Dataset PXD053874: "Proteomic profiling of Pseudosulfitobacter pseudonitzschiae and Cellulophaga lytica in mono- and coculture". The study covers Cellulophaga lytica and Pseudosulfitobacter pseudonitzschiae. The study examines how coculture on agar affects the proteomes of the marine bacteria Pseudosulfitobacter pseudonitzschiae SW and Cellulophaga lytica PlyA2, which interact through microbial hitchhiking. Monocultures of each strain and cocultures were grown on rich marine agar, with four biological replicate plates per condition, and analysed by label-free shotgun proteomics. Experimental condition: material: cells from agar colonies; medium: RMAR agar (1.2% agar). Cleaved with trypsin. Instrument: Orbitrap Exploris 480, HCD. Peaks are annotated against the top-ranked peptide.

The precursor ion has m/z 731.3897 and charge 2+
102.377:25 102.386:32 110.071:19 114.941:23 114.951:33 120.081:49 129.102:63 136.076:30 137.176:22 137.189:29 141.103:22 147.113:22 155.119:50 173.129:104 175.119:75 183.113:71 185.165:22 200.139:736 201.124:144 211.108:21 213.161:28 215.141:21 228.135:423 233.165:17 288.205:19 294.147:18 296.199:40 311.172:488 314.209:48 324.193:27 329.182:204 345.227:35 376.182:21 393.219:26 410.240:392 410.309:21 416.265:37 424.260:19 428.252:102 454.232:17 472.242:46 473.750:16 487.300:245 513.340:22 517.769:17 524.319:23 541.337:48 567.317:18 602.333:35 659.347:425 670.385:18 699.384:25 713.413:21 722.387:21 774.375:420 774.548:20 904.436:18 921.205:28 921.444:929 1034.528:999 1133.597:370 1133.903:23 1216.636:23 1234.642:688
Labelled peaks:
imm. F 120.08
int TV-CO 173.13
y1 175.12
int TV-H2O 183.11
int VL-CO 185.17
a2 200.14
int TV 201.12
b2-NH3 211.11
int VL 213.16
int IT 215.14
b2 228.14
y2 288.21
int ITV-H2O 296.20
b3-H2O 311.17
int ITV 314.21
b3 329.18
y3 345.23
b4-H2O 410.24
y4 416.27
b4 428.25
y5 487.30
a5 513.34
y10++ 517.77
b5 541.34
y6 602.33
y7 659.35
b6-H2O 670.39
p-H2O++ 722.39
y8 774.38
y9 921.44
y10 1034.53
y11 1133.60
y12-H2O 1216.64
y12 1234.64
Possible sequences:
- NITVLFDGDAAGLR (99%)
Calculated monoisotopic mass: 1460.7623 Da
Error: +1.7 ppm
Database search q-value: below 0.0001
Source protein: DNA primase (dnaG, F0RDR3)
Protein's organism: Cellulophaga lytica
Order not shown by the fragments: N1-I2